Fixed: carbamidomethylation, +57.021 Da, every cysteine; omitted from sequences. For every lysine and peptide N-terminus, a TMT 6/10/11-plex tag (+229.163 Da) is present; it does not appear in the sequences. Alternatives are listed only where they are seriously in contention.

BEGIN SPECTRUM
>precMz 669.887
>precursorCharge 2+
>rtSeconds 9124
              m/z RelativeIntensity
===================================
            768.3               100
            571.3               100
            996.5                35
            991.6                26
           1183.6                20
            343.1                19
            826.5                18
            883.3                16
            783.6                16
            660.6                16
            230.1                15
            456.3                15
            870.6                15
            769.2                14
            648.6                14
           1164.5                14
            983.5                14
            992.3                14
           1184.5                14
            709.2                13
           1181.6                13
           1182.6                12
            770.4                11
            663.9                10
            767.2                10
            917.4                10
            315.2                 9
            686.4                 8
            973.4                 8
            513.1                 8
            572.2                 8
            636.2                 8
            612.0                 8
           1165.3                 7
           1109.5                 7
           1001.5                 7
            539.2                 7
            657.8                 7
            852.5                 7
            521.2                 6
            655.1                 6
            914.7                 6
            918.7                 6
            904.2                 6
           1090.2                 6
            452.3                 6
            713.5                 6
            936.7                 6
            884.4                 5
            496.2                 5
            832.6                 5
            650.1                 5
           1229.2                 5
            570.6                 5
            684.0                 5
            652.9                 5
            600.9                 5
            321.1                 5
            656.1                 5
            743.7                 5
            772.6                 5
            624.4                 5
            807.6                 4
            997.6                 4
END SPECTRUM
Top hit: LIDVISMYR (confidence 99%)
Mods: only the fixed ones
Chemical formula: C58[13C]4H104N13[15N]O16S
Calculated monoisotopic mass: 1337.7580 Da
Intensity explained: 54%
Backbone bonds with an ion: 7 of 8
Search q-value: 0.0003
Protein match: Apolipoprotein B-100 (APOB, P04114)
Protein positions: 4262-4270
Precursor neutral mass: 1337.759 Da
Peaks accounted for:
ion	m/z
a_1	315.2
y_2-NH3	321.1
b_1	343.1
y_3-NH3	452.3
b_2	456.3
y_4-NH3	539.2
b_3	571.3
b_3 M+1	572.2
precursor-H2O 2+	660.6
y_6	768.3
y_6 M+1	769.2
b_5	783.6
b_6-H2O	852.5
b_6	870.6
y_7	883.3
y_7 M+1	884.4
b_7-H2O	983.5
y_8	996.5
y_8 M+1	997.6
b_7	1001.5
b_8	1164.5
b_8 M+1	1165.3

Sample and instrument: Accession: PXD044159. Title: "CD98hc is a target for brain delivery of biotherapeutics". Species: Homo sapiens. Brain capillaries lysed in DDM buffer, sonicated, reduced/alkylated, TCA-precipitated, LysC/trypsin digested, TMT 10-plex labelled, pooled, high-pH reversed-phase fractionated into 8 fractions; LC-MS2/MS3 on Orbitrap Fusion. Protease: trypsin. Acquisition details: instrument Orbitrap Fusion, fragmentation CID. Fragment masses are of low resolution, good to about 0.5 m/z.